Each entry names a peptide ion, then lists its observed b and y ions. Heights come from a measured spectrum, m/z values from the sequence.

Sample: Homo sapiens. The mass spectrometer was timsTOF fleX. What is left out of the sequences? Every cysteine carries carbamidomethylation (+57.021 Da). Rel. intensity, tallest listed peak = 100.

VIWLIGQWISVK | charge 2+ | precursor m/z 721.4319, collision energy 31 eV
* 333.213 -> 46 (y3);
* 399.239 -> 82 (b3);
* 512.323 -> 100 (b4);
* 817.457 -> 28 (y7);
* 930.541 -> 10 (y8);
* 1043.625 -> 10 (y9)

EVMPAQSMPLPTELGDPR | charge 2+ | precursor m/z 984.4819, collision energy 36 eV
* 272.172 -> 88 (y2);
* 444.220 -> 94 (y4);
* 874.380 -> 51 (b8);
* 884.447 -> 100 (y8);
* 997.531 -> 57 (y9);
* 1084.517 -> 94 (b10);
* 1094.584 -> 39 (y10);
* 1225.625 -> 85 (y11);
* 1312.657 -> 59 (y12);
* 1696.792 -> 57 (b16)

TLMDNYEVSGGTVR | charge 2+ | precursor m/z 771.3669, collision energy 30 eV
* 461.206 -> 40 (b4);
* 489.278 -> 44 (y5);
* 575.249 -> 7 (b5);
* 576.310 -> 100 (y6);
* 675.378 -> 97 (y7);
* 738.313 -> 64 (b6);
* 804.421 -> 40 (y8);
* 867.355 -> 18 (b7);
* 966.424 -> 15 (b8);
* 967.484 -> 44 (y9);
* 1053.456 -> 43 (b9);
* 1081.527 -> 15 (y10);
* 1196.554 -> 20 (y11);
* 1327.595 -> 53 (y12)

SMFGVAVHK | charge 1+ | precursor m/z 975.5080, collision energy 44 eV
* 366.148 -> 84 (b3);
* 593.275 -> 88 (b6);
* 692.344 -> 100 (b7);
* 757.436 -> 87 (y7);
* 829.403 -> 83 (b8)